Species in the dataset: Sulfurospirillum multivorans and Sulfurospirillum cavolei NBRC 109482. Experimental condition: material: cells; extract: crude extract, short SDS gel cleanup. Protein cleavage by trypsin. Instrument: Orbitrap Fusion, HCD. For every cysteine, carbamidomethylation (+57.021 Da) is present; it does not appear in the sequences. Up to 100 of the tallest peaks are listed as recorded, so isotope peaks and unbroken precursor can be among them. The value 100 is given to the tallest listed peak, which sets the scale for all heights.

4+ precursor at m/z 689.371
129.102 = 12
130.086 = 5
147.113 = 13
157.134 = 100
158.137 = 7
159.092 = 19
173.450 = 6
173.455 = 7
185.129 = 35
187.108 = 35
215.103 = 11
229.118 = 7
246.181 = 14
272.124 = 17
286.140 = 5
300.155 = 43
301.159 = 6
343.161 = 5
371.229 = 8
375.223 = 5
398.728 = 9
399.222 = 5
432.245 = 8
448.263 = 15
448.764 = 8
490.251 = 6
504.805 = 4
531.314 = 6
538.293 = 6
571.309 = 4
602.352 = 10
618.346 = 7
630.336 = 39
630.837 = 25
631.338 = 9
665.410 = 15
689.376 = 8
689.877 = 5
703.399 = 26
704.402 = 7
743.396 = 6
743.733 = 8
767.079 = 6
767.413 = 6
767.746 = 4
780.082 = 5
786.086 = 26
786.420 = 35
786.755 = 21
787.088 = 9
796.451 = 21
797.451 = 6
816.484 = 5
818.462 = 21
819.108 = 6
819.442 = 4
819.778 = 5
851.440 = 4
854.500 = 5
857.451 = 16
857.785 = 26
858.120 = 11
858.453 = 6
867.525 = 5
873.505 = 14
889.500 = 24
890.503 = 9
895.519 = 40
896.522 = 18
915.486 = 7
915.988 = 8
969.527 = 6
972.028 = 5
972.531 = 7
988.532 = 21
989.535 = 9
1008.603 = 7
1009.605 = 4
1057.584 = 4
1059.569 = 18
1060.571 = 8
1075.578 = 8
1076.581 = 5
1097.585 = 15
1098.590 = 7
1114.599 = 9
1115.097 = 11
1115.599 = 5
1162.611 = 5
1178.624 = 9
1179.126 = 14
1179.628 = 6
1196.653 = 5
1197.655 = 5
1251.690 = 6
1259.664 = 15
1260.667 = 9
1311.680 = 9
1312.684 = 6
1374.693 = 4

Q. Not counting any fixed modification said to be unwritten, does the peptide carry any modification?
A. Yes. To be listed: deamidation on N7.

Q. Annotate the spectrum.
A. y1 +K at 147.113; y2 +V at 246.181; y3 +E at 375.223; y4 +D at 490.251; y5 +K at 618.346; y7 +SL at 818.462; y8 +A at 889.500; y9 +W at 1075.578; y9 2+ at 538.293; y10 +S at 1162.611; y11 +P at 1259.664; y11 2+ at 630.336; y12 +D at 1374.693; y15 2+ +VEV at 851.440; y16 2+ +K at 915.486; y17 2+ +I at 972.028; y20 2+ +N[+0.9840]GL at 1114.599; y20 3+ at 743.396; y21 3+ +A at 767.079; y22 2+ +G at 1178.624; y22 3+ at 786.086; y23 3+ +V at 819.108; y24 3+ +D at 857.451; b2 +AI at 185.129; b3 +D at 300.155; b4 +V at 399.222; y1-H2O at 129.102; y1-NH3 at 130.086; a2 at 157.134; a4 at 371.229; int DV-CO at 187.108; int DV at 215.103; int ID at 229.118; int DVG at 272.124; int N[+0.9840]GL at 286.140; int DVGA at 343.161; imm. W at 159.092; a2 M+1 at 158.137; b3 M+1 at 301.159; y11 2+ M+1 at 630.837; y11 2+ M+2 at 631.338; y20 3+ M+1 at 743.733; y21 3+ M+1 at 767.413; y21 3+ M+2 at 767.746; y22 3+ M+1 at 786.420; y22 3+ M+2 at 786.755; y22 3+ M+3 at 787.088; y23 3+ M+1 at 819.442; y23 3+ M+2 at 819.778; y24 3+ M+1 at 857.785; y24 3+ M+2 at 858.120; y24 3+ M+3 at 858.453; y8 M+1 at 890.503; y16 2+ M+1 at 915.988; y17 2+ M+1 at 972.531; y9 M+1 at 1076.581; y20 2+ M+1 at 1115.097; y20 2+ M+2 at 1115.599; y22 2+ M+1 at 1179.126; y22 2+ M+2 at 1179.628; y11 M+1 at 1260.667

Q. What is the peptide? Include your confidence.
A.
* AIDVGAN[+0.9840]GLIKVEVDPSWASLKDEVK - 0.90

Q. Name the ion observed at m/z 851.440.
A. mz=851.440; ion=y15 2+; description=the last 15 residues (VEVDPSWASLKDEVK), charge 2+